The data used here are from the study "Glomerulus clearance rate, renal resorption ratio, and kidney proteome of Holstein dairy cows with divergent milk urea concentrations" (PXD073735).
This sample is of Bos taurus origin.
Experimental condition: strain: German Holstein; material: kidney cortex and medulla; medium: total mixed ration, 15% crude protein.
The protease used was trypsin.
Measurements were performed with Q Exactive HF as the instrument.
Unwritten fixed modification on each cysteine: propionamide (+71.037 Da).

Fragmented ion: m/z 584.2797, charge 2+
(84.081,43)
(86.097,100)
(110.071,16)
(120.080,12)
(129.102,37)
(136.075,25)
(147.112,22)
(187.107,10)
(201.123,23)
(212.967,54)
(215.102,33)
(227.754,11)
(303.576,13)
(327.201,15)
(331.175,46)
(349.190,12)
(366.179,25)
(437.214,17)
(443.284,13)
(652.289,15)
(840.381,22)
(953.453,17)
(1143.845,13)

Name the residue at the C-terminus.
Lysine, symbol K.

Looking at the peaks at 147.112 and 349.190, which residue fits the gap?
That is a gap of 202.078, so it matches tryptophan (W) with oxidation (residue mass 202.074).

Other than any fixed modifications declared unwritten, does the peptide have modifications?
Yes. Modification list: oxidation on W9.

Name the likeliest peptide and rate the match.
VDLSTSTDW(ox)K (probable)

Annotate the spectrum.
147.112 [y1], 349.190 [y2], 652.289 [y5], 840.381 [y7], 953.453 [y8], 215.102 [b2], 129.102 [y1-H2O], 331.175 [y2-H2O], 187.107 [a2], 84.081 [imm(K-NH3)], 86.097 [imm(L/I)]

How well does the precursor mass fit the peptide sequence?
Computed m/z 584.2800, giving -0.6 ppm error.

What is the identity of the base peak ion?
m/z 86.097 is assigned as imm(L/I), that is, the immonium ion of leucine or isoleucine.